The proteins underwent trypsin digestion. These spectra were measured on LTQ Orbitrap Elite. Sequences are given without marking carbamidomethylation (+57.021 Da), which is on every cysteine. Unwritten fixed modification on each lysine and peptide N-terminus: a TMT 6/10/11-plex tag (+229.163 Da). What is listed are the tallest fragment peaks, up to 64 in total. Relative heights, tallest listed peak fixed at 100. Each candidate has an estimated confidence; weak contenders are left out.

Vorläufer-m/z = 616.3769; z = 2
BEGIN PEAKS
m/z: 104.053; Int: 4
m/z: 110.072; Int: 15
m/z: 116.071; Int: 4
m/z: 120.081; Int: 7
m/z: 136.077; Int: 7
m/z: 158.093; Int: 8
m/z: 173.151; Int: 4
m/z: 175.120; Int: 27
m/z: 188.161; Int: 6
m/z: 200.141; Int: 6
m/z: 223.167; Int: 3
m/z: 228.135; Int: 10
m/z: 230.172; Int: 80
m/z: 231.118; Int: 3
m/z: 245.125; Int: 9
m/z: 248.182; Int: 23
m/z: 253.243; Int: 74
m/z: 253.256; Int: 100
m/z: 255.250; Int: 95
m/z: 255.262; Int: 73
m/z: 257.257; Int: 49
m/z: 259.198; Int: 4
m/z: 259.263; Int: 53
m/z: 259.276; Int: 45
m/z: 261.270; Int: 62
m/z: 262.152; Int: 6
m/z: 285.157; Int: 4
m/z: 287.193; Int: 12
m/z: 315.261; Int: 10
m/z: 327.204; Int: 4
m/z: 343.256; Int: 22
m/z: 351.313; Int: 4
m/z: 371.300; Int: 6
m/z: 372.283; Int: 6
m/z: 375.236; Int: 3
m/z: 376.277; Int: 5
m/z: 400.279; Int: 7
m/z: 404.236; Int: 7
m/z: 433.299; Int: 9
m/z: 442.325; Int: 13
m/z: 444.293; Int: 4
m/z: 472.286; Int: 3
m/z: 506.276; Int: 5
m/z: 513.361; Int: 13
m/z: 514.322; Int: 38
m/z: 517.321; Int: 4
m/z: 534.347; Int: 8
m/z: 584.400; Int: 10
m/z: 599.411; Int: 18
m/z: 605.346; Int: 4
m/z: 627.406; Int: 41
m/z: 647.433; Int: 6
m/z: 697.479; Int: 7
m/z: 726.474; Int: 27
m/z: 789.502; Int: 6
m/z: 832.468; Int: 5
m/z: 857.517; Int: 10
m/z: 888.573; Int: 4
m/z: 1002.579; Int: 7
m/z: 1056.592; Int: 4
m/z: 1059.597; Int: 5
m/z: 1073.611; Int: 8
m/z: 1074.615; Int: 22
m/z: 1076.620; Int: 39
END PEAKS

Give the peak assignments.
immonium M = 104.05 | y1-NH3 = 158.09 | y1 = 175.12 | whole tag = 230.17 | y2-NH3 = 245.13 | a1 = 259.20 | y2 = 262.15 | b1 = 287.19 | a2 = 372.28 | y3 = 375.24 | b2 = 400.28 | y4 = 506.28 | b3 = 514.32 | a4 = 599.41 | y5 = 605.35 | b4 = 627.41 | b5 = 726.47 | y7 = 832.47 | b6 = 857.52

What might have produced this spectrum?
GLNIVMISR (confidence 0.99)
Probably mixed in: LVAALTGK, 2+, precursor 615.92. Ions: y1 = 376.28 | y2 = 433.30 | b2 = 442.33 | b3 = 513.36 | y3 = 534.35 | b4 = 584.40 | y4 = 647.43 | y6 = 789.50 | y7 = 888.57